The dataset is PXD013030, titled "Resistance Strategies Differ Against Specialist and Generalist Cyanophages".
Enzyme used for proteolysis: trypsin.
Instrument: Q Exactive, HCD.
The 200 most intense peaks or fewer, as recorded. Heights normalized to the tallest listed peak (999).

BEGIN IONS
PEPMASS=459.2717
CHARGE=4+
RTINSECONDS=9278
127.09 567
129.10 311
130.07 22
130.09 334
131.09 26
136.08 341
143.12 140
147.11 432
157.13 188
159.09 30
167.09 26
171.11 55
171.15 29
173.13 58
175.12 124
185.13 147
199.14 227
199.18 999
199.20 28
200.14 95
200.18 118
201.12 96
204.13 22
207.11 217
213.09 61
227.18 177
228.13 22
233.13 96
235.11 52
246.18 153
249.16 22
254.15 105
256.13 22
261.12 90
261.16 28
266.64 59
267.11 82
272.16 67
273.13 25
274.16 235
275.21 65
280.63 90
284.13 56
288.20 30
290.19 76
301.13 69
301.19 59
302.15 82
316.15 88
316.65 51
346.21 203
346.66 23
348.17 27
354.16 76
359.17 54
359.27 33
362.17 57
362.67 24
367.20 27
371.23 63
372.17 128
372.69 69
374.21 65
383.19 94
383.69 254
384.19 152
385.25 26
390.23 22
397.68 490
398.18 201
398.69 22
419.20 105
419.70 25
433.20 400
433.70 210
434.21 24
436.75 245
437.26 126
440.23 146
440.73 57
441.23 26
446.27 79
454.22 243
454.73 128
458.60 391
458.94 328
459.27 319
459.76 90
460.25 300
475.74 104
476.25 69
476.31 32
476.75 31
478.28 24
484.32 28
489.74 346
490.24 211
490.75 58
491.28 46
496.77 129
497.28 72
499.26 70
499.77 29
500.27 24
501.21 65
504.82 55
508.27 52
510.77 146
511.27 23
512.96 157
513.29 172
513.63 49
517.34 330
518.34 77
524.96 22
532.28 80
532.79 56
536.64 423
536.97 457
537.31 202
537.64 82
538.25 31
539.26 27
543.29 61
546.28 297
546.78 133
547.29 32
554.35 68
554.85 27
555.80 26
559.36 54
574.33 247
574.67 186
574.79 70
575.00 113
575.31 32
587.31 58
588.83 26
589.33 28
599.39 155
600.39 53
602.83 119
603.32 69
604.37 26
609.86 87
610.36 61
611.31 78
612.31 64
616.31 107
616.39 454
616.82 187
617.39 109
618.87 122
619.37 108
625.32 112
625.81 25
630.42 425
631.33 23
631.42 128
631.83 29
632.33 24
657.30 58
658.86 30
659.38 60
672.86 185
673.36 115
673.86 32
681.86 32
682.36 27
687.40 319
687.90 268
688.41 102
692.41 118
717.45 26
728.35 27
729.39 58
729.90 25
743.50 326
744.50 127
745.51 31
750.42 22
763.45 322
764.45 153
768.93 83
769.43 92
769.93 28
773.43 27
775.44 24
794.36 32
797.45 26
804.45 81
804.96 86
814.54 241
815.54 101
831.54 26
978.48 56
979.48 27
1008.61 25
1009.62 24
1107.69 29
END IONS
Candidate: LIAYHEVGHALIGTLVK (prob. 99%)
Formula: C86H140N22O22 | Calculated mass: 1833.0513 Da | Mass error: +3.5 ppm | Intensity explained: 41% | Bond coverage: 15 of 16 | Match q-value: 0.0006 | Measured neutral mass: 1833.058 Da
Marked peaks:
129.10 → y1-H2O
130.09 → y1-NH3
131.09 → y1-NH3 iso1
136.08 → imm. Y
147.11 → y1
199.18 → a2
200.18 → a2 iso1
227.18 → b2
246.18 → y2
254.15 → internal IGT-H2O
272.16 → internal IGT
359.27 → y3
371.23 → internal GTLV
372.17 → internal AYH
385.25 → internal LIGT
476.31 → y9(2+)
501.21 → internal AYHE
504.82 → y10(2+)
510.77 → b9(2+)
511.27 → b9(2+) iso1
512.96 → y14(3+)
513.29 → y14(3+) iso1
513.63 → y14(3+) iso2
517.34 → y5
518.34 → y5 iso1
536.64 → y15(3+)
536.97 → y15(3+) iso1
537.31 → y15(3+) iso2
537.64 → y15(3+) iso3
546.28 → b10(2+)
546.78 → b10(2+) iso1
554.35 → y11(2+)
554.85 → y11(2+) iso1
574.33 → y16(3+)
574.67 → y16(3+) iso1
575.00 → y16(3+) iso2
602.83 → b11(2+)
609.86 → y12-H2O(2+)
610.36 → y12-H2O(2+) iso1
618.87 → y12(2+)
619.37 → y12(2+) iso1
630.42 → y6
631.42 → y6 iso1
687.40 → y13(2+)
687.90 → y13(2+) iso1
743.50 → y7
744.50 → y7 iso1
745.51 → y7 iso2
768.93 → y14(2+)
769.43 → y14(2+) iso1
769.93 → y14(2+) iso2
804.45 → y15(2+)
804.96 → y15(2+) iso1
814.54 → y8
815.54 → y8 iso1
1107.69 → y11